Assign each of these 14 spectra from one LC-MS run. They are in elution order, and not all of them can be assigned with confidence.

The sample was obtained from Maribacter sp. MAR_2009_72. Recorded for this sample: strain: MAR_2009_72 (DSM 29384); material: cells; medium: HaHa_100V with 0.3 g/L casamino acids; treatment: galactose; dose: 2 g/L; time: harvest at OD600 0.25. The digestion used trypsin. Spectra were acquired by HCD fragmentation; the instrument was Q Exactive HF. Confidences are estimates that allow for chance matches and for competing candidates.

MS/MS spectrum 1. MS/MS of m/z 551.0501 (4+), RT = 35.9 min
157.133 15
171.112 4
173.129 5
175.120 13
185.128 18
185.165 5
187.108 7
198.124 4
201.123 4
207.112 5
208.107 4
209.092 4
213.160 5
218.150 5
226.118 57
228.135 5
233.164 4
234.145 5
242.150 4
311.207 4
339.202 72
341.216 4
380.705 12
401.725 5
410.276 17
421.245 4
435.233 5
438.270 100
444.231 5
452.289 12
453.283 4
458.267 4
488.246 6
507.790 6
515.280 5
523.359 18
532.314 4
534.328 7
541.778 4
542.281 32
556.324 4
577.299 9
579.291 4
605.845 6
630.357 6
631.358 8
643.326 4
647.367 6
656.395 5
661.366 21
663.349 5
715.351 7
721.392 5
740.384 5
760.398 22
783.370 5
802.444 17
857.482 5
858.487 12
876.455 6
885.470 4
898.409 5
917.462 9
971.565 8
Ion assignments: none made
Candidate: no reliable match

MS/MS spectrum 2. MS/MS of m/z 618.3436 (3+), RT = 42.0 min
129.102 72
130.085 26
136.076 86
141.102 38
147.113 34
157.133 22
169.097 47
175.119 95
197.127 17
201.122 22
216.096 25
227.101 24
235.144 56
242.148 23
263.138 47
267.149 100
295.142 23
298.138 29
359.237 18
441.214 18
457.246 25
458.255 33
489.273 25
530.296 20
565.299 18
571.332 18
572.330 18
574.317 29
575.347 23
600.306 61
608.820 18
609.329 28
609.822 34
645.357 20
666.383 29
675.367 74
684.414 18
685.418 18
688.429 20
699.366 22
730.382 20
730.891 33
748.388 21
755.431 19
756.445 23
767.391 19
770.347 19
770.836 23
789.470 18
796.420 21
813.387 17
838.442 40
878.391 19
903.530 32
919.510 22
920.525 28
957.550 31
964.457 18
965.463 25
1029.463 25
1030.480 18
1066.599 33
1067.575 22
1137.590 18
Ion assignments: 175.119 y1, 957.550 y11, 675.367 y15 2+, 263.138 b2, 235.144 a2, 216.096 internal GTG, 242.148 internal IAG, 136.076 Y immonium
Candidate: VYIQPASHGTGVIAGGAVR [25%]; alternatively QLTIEVVHADGSKDVIK selected as M+1 [25%]; alternatively other [50%]

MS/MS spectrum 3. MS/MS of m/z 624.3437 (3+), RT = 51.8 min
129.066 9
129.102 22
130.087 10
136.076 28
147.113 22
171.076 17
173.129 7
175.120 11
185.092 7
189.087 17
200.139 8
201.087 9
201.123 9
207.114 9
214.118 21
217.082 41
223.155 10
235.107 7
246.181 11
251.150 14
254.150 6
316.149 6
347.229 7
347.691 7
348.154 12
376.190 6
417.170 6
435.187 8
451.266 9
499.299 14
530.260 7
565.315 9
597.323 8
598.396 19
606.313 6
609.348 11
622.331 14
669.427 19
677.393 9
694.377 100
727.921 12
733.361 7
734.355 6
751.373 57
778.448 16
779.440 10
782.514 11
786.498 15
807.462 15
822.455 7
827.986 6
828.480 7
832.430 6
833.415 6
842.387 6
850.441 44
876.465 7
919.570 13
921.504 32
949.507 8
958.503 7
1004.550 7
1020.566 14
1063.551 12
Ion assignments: 147.113 y1, 347.229 y3, 597.323 y5, 694.377 y6, 347.691 y6 2+, 807.462 y7, 921.504 y8, 1020.566 y9, 251.150 b2, 451.266 b4, 565.315 b5, 622.331 b6, 751.373 b7, 376.190 b7 2+, 850.441 b8, 949.507 b9, 1063.551 b10, 129.102 y1-H2O, 130.087 y1-NH3, 733.361 b7-H2O, 832.430 b8-H2O, 833.415 b8-NH3, 223.155 a2, 173.129 internal TV-CO, 185.092 internal PS, 201.123 internal TV, 214.118 internal VN, 348.154 internal PSY, 435.187 internal PSYS, 136.076 Y immonium
Candidate: HITVNGEVVNIPSYSLK selected as M+1 [99%]

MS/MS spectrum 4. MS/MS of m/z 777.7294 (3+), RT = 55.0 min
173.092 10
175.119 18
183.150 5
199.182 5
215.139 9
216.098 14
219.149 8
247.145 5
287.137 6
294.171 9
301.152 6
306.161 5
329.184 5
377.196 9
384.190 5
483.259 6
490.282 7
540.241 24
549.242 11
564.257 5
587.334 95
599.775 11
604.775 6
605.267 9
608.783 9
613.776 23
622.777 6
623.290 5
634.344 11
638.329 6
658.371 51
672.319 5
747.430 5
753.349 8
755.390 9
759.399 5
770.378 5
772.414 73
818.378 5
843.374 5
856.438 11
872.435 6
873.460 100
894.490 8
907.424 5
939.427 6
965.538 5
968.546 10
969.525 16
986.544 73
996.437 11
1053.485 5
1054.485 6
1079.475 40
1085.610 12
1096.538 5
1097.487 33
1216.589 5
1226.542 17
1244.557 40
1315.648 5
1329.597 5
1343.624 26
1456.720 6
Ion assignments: 175.119 y1, 306.161 y2, 377.196 y3, 490.282 y4, 587.334 y5, 294.171 y5 2+, 658.371 y6, 772.414 y7, 873.460 y8, 986.544 y9, 1085.610 y10, 173.092 b2, 301.152 b3, 638.329 b6, 753.349 b7, 939.427 b9, 996.437 b10, 1097.487 b11, 549.242 b11 2+, 1244.557 b12, 622.777 b12 2+, 1343.624 b13, 672.319 b13 2+, 1456.720 b14, 755.390 y7-NH3, 856.438 y8-NH3, 968.546 y9-H2O, 969.525 y9-NH3, 384.190 b4-H2O, 483.259 b5-H2O, 1079.475 b11-H2O, 540.241 b11-H2O 2+, 1226.542 b12-H2O, 613.776 b12-H2O 2+, 770.378 b15-H2O 2+, 215.139 internal LT, 216.098 internal TN, 219.149 internal FV-CO, 247.145 internal FV, 287.137 internal TNA, 329.184 internal QTV
Candidate: TAQTVHDEGGTFVLTNAPIAMR selected as M+2 [99%]

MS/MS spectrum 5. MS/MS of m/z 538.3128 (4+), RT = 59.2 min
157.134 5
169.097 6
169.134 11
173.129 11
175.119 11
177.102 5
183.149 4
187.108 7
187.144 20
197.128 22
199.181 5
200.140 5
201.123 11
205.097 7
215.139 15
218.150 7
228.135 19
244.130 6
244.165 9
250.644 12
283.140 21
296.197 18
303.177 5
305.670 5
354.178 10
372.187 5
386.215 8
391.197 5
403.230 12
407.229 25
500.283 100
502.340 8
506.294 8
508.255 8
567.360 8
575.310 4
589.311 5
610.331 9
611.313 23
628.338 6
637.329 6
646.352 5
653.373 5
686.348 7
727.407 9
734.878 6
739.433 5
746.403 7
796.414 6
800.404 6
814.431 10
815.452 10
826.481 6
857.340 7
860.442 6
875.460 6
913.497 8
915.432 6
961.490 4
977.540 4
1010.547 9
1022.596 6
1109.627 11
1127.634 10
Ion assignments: 218.150 y2, 403.230 y4, 500.283 y5, 250.644 y5 2+, 628.338 y6, 727.407 y7, 826.481 y8, 1022.596 y10, 739.433 y14 2+, 215.139 b2, 1127.634 b11, 200.140 y2-H2O, 201.123 y2-NH3, 611.313 y6-NH3, 197.128 b2-H2O, 296.197 b3-H2O, 1010.547 b10-H2O, 1109.627 b11-H2O, 653.373 b13-H2O 2+, 187.144 a2, 169.097 internal VS-H2O, 187.108 internal VS, 228.135 internal VQ, 244.130 internal DK, 283.140 internal QPG, 354.178 internal PGQA
Candidate: LTVN(deam)GVSLDKVPVVVQPGQAK selected as M+1 [90%]

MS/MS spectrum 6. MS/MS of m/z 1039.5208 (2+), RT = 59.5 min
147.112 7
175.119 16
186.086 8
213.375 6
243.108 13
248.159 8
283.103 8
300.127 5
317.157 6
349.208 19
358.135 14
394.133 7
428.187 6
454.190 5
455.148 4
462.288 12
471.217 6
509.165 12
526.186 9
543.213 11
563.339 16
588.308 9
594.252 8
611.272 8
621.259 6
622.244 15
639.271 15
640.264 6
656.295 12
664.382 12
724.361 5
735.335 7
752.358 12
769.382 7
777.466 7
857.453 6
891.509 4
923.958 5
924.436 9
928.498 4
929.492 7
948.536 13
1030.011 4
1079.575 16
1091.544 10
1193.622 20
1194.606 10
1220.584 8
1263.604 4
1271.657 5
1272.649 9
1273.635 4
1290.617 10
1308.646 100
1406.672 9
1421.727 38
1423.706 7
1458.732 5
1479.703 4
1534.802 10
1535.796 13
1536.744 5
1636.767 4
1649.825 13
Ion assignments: 147.112 y1, 248.159 y2, 349.208 y3, 462.288 y4, 563.339 y5, 664.382 y6, 777.466 y7, 891.509 y8, 948.536 y9, 1079.575 y10, 1193.622 y11, 1308.646 y12, 1421.727 y13, 1534.802 y14, 1649.825 y15, 186.086 b2, 300.127 b3, 428.187 b4, 543.213 b5, 656.295 b6, 769.382 b7, 588.308 y11-H2O 2+, 1290.617 y12-H2O, 283.103 b3-NH3, 526.186 b5-NH3, 639.271 b6-NH3, 752.358 b7-NH3, 1030.011 parent-H2O 2+, 243.108 internal NQ, 358.135 internal NQD, 471.217 internal NQDL, 1535.796 y14 isotope
Candidate: ANNQDLIN(deam)NMGNLTTLTTK selected as M+1 [60%]; alternatively ANNQDLINN(deam)MGNLTTLTTK selected as M+1 [30%]

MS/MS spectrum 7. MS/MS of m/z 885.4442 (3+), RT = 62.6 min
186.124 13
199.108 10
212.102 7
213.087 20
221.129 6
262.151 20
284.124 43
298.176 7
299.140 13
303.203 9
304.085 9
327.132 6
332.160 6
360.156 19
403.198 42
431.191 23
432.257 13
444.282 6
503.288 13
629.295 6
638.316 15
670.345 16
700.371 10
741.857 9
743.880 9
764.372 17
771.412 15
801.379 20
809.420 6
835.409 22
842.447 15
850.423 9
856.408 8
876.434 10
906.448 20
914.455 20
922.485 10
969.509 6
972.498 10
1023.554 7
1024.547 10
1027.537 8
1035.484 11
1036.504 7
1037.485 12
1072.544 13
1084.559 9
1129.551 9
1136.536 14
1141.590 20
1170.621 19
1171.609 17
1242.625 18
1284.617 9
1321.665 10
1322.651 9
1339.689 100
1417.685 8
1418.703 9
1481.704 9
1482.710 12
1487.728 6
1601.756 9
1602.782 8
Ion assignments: 262.151 y2, 432.257 y4, 503.288 y5, 764.372 y7, 835.409 y8, 906.448 y9, 1035.484 y10, 1136.536 y11, 1481.704 y14, 327.132 b2, 809.420 b7, 1023.554 b9, 1170.621 b10, 700.371 y7-CH4SO, 771.412 y8-CH4SO, 842.447 y9-CH4SO, 1072.544 y11-CH4SO, 856.408 y16-H2O 2+, 299.140 a2, 298.176 internal PVT, 1482.710 y14 isotope
Candidate: YYGKPVTITFPTFTEAANM(ox)AGISR selected as M+3 [99%]

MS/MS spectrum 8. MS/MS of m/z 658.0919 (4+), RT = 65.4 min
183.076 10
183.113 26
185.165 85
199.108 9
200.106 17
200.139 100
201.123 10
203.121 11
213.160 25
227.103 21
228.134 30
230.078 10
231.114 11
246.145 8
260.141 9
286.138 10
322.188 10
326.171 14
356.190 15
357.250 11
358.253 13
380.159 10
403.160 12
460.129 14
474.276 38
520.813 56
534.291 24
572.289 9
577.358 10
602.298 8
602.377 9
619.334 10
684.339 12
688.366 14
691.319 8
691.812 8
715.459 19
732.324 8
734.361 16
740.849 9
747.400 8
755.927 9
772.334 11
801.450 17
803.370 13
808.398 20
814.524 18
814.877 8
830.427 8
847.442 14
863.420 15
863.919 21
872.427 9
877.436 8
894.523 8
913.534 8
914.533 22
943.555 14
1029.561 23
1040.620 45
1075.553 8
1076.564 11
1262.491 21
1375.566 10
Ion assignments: 474.276 y4, 602.377 y5, 715.459 y6, 814.524 y7, 943.555 y8, 1040.620 y9, 520.813 y9 2+, 577.358 y10 2+, 213.160 b2, 185.165 a2, 326.171 internal DLP, 460.129 internal NDDD
Candidate: VINDDDIAKNM(ox)NDLPEVLKPMVK selected as M+2 [75%]; alternatively other [25%]

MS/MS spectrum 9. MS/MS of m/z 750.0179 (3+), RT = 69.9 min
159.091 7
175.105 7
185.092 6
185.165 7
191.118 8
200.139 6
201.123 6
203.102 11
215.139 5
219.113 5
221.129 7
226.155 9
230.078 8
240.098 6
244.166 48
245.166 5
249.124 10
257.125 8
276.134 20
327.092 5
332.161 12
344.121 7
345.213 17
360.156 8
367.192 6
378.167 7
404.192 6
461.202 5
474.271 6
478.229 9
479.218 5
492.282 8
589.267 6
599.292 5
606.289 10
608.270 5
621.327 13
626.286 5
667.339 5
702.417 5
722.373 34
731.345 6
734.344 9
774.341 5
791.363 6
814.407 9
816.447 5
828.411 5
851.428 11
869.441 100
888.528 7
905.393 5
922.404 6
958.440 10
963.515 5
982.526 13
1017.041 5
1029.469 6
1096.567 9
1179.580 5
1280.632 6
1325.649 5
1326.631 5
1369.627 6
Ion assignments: 244.166 y2, 345.213 y3, 492.282 y4, 621.327 y5, 722.373 y6, 869.441 y7, 982.526 y8, 1096.567 y9, 1325.649 y11, 203.102 b2, 478.229 b4, 606.289 b5, 734.344 b6, 791.363 b7, 922.404 b8, 226.155 y2-H2O, 474.271 y4-H2O, 851.428 y7-H2O, 185.092 b2-H2O, 332.161 b3-H2O, 461.202 b4-NH3, 589.267 b5-NH3, 774.341 b7-NH3, 905.393 b8-NH3, 175.105 a2, 221.129 internal TF-CO, 230.078 internal DN, 249.124 internal TF, 257.125 internal QQ, 276.134 internal FQ, 344.121 internal DNN, 360.156 internal FTE-H2O, 378.167 internal FTE, 404.192 internal FQQ
Candidate: TTFQQQGMDNNIFTEFTPK selected as M+1 [95%]

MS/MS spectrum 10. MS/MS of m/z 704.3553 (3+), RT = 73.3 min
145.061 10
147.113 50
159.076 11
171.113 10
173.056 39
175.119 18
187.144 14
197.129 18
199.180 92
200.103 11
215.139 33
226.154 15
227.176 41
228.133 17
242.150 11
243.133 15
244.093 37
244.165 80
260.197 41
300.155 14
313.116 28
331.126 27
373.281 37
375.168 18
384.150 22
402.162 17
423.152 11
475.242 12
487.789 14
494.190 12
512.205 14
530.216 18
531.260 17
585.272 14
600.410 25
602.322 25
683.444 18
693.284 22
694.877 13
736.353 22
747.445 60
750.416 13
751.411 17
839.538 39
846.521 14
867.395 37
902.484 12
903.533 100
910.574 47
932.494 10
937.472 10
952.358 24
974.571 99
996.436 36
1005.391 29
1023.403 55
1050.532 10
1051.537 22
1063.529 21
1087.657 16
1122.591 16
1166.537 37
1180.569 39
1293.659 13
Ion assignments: 147.113 y1, 260.197 y2, 373.281 y3, 187.144 y3 2+, 600.410 y5, 747.445 y6, 903.533 y8, 974.571 y9, 487.789 y9 2+, 1087.657 y10, 173.056 b2, 244.093 b3, 331.126 b4, 402.162 b5, 530.216 b6, 693.284 b7, 952.358 b10, 1023.403 b11, 683.444 y6-CH4SO, 839.538 y8-CH4SO, 910.574 y9-CH4SO, 313.116 b4-H2O, 384.150 b5-H2O, 512.205 b6-H2O, 1005.391 b11-H2O, 145.061 a2, 159.076 internal AS, 199.180 internal II-CO, 200.103 internal AQ, 227.176 internal II, 228.133 internal NI, 242.150 internal IAG, 300.155 internal DAI, 375.168 internal M(ox)NI, 423.152 internal YGSD
Candidate: DGASAQYGSDAIAGVM(ox)NIILK selected as M+1 [99%]

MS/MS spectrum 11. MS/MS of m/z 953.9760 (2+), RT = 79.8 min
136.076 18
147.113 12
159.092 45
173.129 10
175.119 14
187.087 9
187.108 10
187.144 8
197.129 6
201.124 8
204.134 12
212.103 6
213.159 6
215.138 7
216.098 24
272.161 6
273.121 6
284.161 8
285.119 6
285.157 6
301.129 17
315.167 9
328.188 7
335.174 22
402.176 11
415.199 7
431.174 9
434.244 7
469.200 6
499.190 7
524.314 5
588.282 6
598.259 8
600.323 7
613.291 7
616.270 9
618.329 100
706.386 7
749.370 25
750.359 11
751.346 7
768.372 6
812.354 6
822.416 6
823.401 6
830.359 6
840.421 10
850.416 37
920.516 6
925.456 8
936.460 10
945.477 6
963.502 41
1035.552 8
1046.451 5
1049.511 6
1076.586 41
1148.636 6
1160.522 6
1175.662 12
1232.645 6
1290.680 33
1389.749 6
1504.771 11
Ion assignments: 147.113 y1, 204.134 y2, 335.174 y3, 434.244 y4, 618.329 y6, 749.370 y7, 850.416 y8, 963.502 y9, 1076.586 y10, 1175.662 y11, 1290.680 y12, 1389.749 y13, 1504.771 y14, 301.129 b3, 402.176 b4, 616.270 b6, 830.359 b8, 187.108 y2-NH3, 600.323 y6-H2O, 499.190 b5-H2O, 598.259 b6-H2O, 812.354 b8-H2O, 588.282 a6, 187.144 internal IT-CO, 197.129 internal IT-H2O, 213.159 internal VI, 215.138 internal IT, 284.161 internal PSV, 328.188 internal DVI, 415.199 internal MPSV, 431.174 internal TDVD, 159.092 W immonium
Candidate: GGWTDVDVIITMPSVMGK selected as M+1 [99%]

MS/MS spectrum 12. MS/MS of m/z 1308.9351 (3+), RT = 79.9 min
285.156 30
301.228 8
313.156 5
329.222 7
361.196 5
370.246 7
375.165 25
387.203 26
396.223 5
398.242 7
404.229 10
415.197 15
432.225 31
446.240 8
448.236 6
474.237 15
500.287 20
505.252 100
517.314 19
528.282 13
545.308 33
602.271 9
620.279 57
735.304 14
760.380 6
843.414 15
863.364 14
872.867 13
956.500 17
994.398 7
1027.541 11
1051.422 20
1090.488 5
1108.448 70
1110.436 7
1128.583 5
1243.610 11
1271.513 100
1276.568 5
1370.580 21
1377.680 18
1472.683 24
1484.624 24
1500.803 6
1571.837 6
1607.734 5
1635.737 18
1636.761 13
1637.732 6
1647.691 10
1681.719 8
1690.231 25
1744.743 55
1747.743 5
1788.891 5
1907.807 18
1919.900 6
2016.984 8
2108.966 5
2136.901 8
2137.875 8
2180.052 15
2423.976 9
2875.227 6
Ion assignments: 361.196 y2, 448.236 y3, 505.252 y4, 620.279 y5, 735.304 y6, 863.364 y7, 994.398 y8, 1051.422 y9, 1108.448 y10, 1271.513 y11, 1370.580 y12, 1484.624 y13, 1647.691 y14, 1744.743 y15, 872.867 y15 2+, 1907.807 y16, 2136.901 y18, 2423.976 y21, 1690.231 y29 2+, 432.225 b4, 545.308 b5, 1500.803 b13, 1571.837 b14, 2016.984 b18, 2180.052 b19, 602.271 y5-H2O, 1681.719 y29-NH3 2+, 415.197 b4-NH3, 528.282 b5-NH3, 404.229 a4, 517.314 a5, 285.156 internal IGN, 375.165 internal PYN, 396.223 internal PVAQ, 398.242 internal IGNL, 446.240 internal VAQF, 474.237 internal PYNV
Candidate: FIGNLPVAQFYHIATDNDYPYNVYGGMQDN(deam)GSWR selected as M+1 [90%]

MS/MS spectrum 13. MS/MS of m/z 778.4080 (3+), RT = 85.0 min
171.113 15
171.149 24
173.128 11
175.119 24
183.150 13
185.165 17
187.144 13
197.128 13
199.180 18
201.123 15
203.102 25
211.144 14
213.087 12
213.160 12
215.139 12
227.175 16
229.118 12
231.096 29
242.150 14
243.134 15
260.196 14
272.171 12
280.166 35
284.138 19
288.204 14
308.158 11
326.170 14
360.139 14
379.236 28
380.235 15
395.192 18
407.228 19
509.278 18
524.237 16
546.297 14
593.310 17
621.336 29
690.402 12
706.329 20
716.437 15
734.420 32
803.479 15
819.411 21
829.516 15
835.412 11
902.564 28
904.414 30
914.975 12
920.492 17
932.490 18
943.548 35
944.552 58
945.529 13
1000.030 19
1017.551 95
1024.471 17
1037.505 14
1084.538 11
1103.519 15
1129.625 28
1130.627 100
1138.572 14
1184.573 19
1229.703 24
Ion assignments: 175.119 y1, 621.336 y5, 734.420 y6, 920.492 y7, 1017.551 y8, 509.278 y8 2+, 1130.627 y9, 1229.703 y10, 1103.519 b10, 1184.573 b11-H2O
Candidate: LFGYGSISYDVLPWLEIFGR selected as M+1 [90%]

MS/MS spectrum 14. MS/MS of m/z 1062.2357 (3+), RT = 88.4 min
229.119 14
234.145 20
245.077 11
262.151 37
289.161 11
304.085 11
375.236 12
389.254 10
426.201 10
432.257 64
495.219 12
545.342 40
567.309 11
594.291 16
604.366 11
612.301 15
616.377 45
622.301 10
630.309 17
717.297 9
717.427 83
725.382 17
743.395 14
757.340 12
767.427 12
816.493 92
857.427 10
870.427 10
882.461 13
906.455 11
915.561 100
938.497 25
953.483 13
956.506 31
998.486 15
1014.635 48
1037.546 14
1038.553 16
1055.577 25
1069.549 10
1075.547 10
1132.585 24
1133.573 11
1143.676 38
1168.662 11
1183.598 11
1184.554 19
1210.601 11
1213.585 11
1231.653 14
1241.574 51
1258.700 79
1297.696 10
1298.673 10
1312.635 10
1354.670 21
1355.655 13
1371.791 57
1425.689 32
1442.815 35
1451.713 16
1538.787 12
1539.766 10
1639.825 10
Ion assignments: 262.151 y2, 375.236 y3, 432.257 y4, 545.342 y5, 616.377 y6, 717.427 y7, 816.493 y8, 915.561 y9, 1014.635 y10, 1143.676 y11, 1258.700 y12, 1371.791 y13, 1442.815 y14, 229.119 b2, 630.309 b7, 743.395 b8, 857.427 b9, 956.506 b10, 1055.577 b11, 1168.662 b12, 1297.696 b13, 426.201 b5-H2O, 612.301 b7-H2O, 725.382 b8-H2O, 938.497 b10-H2O, 1038.553 b11-NH3, 245.077 internal ED
Candidate: EVGSASVINVVLEEDAQALDEVVVTALGISR selected as M+2 [99%]